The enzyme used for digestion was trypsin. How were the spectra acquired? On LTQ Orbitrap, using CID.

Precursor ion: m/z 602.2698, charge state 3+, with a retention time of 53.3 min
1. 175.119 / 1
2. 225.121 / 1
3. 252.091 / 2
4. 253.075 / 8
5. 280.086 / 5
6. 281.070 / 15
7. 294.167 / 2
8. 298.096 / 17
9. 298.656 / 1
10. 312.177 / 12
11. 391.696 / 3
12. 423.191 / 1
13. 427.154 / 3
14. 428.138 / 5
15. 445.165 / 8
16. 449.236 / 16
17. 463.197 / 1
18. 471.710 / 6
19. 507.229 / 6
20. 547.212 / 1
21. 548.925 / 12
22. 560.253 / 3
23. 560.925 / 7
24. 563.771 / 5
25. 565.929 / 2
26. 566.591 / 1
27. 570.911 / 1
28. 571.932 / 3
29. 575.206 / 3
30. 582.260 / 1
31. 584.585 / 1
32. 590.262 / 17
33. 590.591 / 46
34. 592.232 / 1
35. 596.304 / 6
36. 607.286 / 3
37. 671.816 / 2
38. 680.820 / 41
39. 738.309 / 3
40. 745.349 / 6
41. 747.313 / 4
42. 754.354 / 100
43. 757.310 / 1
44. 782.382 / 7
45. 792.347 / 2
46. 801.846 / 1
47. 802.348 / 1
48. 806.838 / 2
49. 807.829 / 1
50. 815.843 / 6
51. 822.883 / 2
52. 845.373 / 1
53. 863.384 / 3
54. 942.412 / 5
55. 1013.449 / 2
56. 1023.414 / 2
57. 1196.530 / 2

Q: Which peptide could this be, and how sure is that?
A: C[+57.0215]HFFSLAC[+57.0215]WFHHR
Confidence in the match: very high

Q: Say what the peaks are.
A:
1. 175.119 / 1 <y1+>
2. 225.121 / 1 <y3++>
3. 252.091 / 2 <n/a>
4. 253.075 / 8 <n/a>
5. 280.086 / 5 <b2-H2O+>
6. 281.070 / 15 <n/a>
7. 294.167 / 2 <y2-H2O+>
8. 298.096 / 17 <b2+>
9. 298.656 / 1 <y4++>
10. 312.177 / 12 <y2+>
11. 391.696 / 3 <y5++>
12. 423.191 / 1 <b7-H2O++>
13. 427.154 / 3 <b3-H2O+>
14. 428.138 / 5 <n/a>
15. 445.165 / 8 <b3+>
16. 449.236 / 16 <y3+>
17. 463.197 / 1 <y6-NH3++>
18. 471.710 / 6 <y6++>
19. 507.229 / 6 <y7++>
20. 547.212 / 1 <n/a>
21. 548.925 / 12 <y12+++>
22. 560.253 / 3 <n/a>
23. 560.925 / 7 <n/a>
24. 563.771 / 5 <y8++>
25. 565.929 / 2 <n/a>
26. 566.591 / 1 <n/a>
27. 570.911 / 1 <n/a>
28. 571.932 / 3 <n/a>
29. 575.206 / 3 <n/a>
30. 582.260 / 1 <n/a>
31. 584.585 / 1 <n/a>
32. 590.262 / 17 <n/a>
33. 590.591 / 46 <n/a>
34. 592.232 / 1 <b4+>
35. 596.304 / 6 <y4+>
36. 607.286 / 3 <y9++>
37. 671.816 / 2 <y10-H2O++>
38. 680.820 / 41 <y10++>
39. 738.309 / 3 <b11-H2O++>
40. 745.349 / 6 <y11-H2O++>
41. 747.313 / 4 <b11++>
42. 754.354 / 100 <y11++>
43. 757.310 / 1 <n/a>
44. 782.382 / 7 <y5+>
45. 792.347 / 2 <b6+>
46. 801.846 / 1 <n/a>
47. 802.348 / 1 <n/a>
48. 806.838 / 2 <b12-H2O++>
49. 807.829 / 1 <n/a>
50. 815.843 / 6 <b12++>
51. 822.883 / 2 <y12++>
52. 845.373 / 1 <b7-H2O+>
53. 863.384 / 3 <b7+>
54. 942.412 / 5 <y6+>
55. 1013.449 / 2 <y7+>
56. 1023.414 / 2 <b8+>
57. 1196.530 / 2 <y9-NH3+>